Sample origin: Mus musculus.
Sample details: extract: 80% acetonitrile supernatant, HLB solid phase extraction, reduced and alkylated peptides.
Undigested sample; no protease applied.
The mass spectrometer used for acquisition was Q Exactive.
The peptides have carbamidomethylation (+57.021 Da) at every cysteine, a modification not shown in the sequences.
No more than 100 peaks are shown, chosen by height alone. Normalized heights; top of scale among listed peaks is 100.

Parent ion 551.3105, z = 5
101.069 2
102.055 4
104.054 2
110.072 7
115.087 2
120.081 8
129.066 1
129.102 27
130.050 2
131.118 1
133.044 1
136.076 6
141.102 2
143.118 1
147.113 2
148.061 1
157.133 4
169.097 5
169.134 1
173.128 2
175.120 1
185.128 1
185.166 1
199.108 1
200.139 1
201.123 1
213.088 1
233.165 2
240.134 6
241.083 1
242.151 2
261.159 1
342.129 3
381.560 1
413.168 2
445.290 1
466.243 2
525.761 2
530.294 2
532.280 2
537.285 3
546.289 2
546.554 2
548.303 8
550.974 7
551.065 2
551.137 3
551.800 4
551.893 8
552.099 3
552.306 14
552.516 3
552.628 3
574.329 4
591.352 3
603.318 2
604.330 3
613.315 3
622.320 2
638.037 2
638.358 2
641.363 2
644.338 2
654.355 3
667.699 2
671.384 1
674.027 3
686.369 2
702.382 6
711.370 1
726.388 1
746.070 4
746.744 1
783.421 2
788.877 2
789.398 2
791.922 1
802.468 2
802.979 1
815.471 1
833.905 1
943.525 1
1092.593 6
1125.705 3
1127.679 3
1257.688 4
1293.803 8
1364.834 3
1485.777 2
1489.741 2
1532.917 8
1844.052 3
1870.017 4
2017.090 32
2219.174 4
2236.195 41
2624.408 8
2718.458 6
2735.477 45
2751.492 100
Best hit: KFLQPGSQRKPPMDAKQIQEARKA (90%)
Modifications: none | Formula: C120H202N38O34S | Calculated monoisotopic mass: 2751.4966 Da | Matched intensity: 19% | Observed mass: 2751.516 Da
Peak labels:
| m/z | ion |
|---|---|
| 101.07 | imm. Q |
| 102.06 | imm. E |
| 104.05 | imm. M |
| 120.08 | imm. F |
| 200.14 | y(2)-18 |
| 201.12 | y(2)-17 |
| 381.56 | y(10)^3+ |
| 445.29 | y(4) |
| 574.33 | y(5) |
| 654.36 | b(6)-17 |
| 671.38 | b(6) |
| 702.38 | y(6) |
| 746.07 | y(20)^3+ |
| 791.92 | y(14)^2+ |
| 815.47 | y(7) |
| 943.53 | y(8) |
| 1257.69 | y(11) |
| 1485.78 | y(13) |
| 2219.17 | y(20)-17 |
| 2236.20 | y(20) |
| 2624.41 | y(23) |